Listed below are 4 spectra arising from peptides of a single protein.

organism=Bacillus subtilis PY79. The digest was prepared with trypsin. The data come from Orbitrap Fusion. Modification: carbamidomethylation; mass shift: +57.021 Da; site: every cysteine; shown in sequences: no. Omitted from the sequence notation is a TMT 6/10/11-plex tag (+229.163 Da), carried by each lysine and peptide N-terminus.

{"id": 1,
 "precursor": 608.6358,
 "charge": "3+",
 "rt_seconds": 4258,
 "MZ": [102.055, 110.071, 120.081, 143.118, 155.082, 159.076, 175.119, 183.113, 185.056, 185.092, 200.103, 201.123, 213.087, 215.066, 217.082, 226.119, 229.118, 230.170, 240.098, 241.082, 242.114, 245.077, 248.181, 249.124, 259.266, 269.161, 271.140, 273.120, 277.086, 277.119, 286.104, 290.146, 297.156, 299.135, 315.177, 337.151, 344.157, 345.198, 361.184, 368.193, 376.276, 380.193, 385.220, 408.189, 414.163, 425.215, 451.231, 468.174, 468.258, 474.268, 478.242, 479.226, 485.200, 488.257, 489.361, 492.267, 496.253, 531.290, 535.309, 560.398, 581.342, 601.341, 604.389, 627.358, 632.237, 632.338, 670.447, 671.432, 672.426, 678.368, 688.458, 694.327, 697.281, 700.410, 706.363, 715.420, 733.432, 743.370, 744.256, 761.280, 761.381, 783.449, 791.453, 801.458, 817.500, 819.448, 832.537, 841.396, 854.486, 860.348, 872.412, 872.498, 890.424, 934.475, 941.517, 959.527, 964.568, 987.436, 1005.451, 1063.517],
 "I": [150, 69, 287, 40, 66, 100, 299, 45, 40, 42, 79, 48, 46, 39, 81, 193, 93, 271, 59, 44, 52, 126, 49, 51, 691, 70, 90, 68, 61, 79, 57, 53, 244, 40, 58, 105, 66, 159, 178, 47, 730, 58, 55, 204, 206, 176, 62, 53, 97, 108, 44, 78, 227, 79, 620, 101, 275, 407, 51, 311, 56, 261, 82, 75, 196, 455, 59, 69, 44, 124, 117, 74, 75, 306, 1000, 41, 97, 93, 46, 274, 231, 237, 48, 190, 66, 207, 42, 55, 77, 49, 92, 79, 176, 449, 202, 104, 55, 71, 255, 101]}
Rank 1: N[Deamidated]FDVLDEETGLADR
Posterior probability: 99%
Fragment matches: 102.06 is immonium E, 120.08 is immonium F, 175.12 is y1, 230.17 is cleaved tag, 273.12 is y2-NH3, 290.15 is y2, 344.16 is y3-NH3, 345.20 is b1, 361.18 is y3, 474.27 is y4, 492.27 is b2, 531.29 is y5, 632.34 is y6, 678.37 is a4, 706.36 is b4, 743.37 is y7-H2O, 761.38 is y7, 791.45 is a5, 819.45 is b5, 872.41 is y8-H2O, 890.42 is y8, 934.48 is b6, 987.44 is y9-H2O, 1005.45 is y9, 1063.52 is b7

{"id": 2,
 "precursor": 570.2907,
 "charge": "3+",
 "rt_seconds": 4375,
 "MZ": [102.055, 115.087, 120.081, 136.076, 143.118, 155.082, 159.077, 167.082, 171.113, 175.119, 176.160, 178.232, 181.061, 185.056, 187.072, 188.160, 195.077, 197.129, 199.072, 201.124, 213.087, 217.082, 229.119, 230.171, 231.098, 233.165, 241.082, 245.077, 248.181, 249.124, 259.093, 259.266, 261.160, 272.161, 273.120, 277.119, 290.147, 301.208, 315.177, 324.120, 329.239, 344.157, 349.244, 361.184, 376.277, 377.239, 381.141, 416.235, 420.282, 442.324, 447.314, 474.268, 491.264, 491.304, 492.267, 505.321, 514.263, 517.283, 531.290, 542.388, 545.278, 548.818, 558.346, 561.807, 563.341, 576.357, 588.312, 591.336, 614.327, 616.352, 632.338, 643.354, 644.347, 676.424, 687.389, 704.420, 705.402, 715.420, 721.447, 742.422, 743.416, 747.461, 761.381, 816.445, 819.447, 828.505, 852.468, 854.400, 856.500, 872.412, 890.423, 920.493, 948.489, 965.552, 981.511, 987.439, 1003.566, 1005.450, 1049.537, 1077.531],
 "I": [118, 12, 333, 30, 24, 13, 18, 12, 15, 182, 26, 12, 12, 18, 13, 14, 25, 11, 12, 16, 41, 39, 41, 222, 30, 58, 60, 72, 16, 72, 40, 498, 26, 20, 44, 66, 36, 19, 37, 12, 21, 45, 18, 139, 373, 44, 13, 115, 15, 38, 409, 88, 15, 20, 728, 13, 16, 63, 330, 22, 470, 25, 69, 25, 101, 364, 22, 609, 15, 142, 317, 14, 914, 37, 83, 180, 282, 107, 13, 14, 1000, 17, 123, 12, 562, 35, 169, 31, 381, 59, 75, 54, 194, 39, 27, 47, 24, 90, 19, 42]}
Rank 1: FDVLDEETGLADR
Posterior probability: 99%
Fragment matches: 102.06 is immonium E, 120.08 is immonium F, 175.12 is y1, 230.17 is cleaved tag, 272.16 is internal TGL, 273.12 is y2-NH3, 290.15 is y2, 344.16 is y3-NH3, 349.24 is a1, 361.18 is y3, 377.24 is b1, 474.27 is y4, 492.27 is b2, 514.26 is y5-NH3, 531.29 is y5, 563.34 is a3, 591.34 is b3, 614.33 is y6-H2O, 632.34 is y6, 676.42 is a4, 704.42 is b4, 761.38 is y7, 819.45 is b5, 872.41 is y8-H2O, 890.42 is y8, 920.49 is a6, 948.49 is b6, 987.44 is y9-H2O, 1005.45 is y9, 1049.54 is a7, 1077.53 is b7

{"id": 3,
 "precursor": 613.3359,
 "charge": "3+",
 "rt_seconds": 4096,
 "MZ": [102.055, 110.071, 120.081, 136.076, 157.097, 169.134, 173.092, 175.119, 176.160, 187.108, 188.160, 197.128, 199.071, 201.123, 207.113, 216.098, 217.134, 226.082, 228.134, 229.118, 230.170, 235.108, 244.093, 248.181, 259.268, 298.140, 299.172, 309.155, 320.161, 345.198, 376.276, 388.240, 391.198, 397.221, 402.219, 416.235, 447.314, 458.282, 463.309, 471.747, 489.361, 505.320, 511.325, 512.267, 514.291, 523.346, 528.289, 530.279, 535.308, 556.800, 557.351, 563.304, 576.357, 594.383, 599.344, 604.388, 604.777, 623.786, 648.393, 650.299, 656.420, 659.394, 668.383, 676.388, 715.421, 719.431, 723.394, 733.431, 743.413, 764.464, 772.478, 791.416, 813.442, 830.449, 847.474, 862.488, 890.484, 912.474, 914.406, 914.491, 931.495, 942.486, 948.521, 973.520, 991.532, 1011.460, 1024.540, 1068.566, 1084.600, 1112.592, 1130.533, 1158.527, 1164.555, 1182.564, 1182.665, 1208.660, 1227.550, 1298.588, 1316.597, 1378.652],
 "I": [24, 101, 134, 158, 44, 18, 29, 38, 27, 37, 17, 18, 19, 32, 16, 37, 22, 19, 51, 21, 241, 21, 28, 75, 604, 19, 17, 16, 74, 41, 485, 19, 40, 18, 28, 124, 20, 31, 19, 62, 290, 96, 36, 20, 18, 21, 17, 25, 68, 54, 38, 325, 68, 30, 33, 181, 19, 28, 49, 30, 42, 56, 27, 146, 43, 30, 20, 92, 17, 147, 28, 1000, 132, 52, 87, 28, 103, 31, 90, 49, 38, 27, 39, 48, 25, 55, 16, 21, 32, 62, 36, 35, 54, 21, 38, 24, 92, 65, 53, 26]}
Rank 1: GEFIDVTNEDLK
Posterior probability: 99%
Fragment matches: 102.06 is immonium E, 120.08 is immonium F, 201.12 is internal VT, 216.10 is internal TN, 226.08 is internal NE-H2O, 229.12 is internal ID, 230.17 is cleaved tag, 244.09 is internal NE, 376.28 is y1, 388.24 is a2, 416.24 is b2, 489.36 is y2, 535.31 is a3, 563.30 is b3, 604.39 is y3, 648.39 is a4, 676.39 is b4, 715.42 is y4-H2O, 733.43 is y4, 791.42 is b5, 830.45 is y5-NH3, 847.47 is y5, 862.49 is a6, 890.48 is b6, 931.50 is y6-NH3, 948.52 is y6, 973.52 is b7-H2O, 991.53 is b7

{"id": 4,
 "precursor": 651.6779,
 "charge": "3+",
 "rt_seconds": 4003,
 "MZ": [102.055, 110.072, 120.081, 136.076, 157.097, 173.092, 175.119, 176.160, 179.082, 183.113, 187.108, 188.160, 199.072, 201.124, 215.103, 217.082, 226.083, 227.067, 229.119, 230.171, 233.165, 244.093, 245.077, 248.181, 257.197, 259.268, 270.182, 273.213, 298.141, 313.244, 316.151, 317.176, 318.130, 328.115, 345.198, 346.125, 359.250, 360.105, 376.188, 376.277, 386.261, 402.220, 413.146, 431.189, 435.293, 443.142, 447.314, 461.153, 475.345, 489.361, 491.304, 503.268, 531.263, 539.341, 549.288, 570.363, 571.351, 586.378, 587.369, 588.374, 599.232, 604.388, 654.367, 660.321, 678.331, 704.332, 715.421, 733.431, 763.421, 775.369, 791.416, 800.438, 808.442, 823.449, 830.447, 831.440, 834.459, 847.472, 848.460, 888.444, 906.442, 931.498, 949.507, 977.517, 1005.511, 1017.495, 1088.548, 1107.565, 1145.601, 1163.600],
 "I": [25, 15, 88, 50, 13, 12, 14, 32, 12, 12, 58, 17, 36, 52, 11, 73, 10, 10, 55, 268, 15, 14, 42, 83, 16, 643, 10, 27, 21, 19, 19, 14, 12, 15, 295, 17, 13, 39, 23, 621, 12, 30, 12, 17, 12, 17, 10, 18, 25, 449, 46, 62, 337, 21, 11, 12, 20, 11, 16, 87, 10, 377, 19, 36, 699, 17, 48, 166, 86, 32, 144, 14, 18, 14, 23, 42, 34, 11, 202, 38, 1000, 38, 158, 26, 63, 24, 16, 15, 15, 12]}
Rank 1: N[Deamidated]GEFIDVTNEDLK
Posterior probability: 99%
Fragment matches: 102.06 is immonium E, 120.08 is immonium F, 183.11 is internal VT-H2O, 187.11 is internal DV-CO, 201.12 is internal VT, 215.10 is internal DV, 217.08 is internal ED-CO, 226.08 is internal NE-H2O, 227.07 is internal ED-H2O, 229.12 is internal ID, 230.17 is cleaved tag, 244.09 is internal NE, 245.08 is internal ED, 298.14 is internal DVT-H2O, 316.15 is internal DVT, 345.20 is b1, 359.25 is y1-NH3, 376.19 is internal FID, 376.28 is y1, 402.22 is b2, 489.36 is y2, 503.27 is a3, 531.26 is b3, 586.38 is y3-H2O, 604.39 is y3, 660.32 is b4-H2O, 678.33 is b4, 715.42 is y4-H2O, 733.43 is y4, 763.42 is a5, 791.42 is b5, 830.45 is y5-NH3, 847.47 is y5, 906.44 is b6, 931.50 is y6-NH3, 977.52 is a7, 1005.51 is b7, 1088.55 is b8-H2O, 1145.60 is y8-NH3

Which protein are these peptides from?
Alkyl hydroperoxide reductase C (ahpC, P80239).

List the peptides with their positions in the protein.
NGEFIDVTNEDLK (18-30), GEFIDVTNEDLK (19-30), NFDVLDEETGLADR (107-120), FDVLDEETGLADR (108-120).

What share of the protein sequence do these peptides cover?
Together they cover 27 out of 187 residues (14%).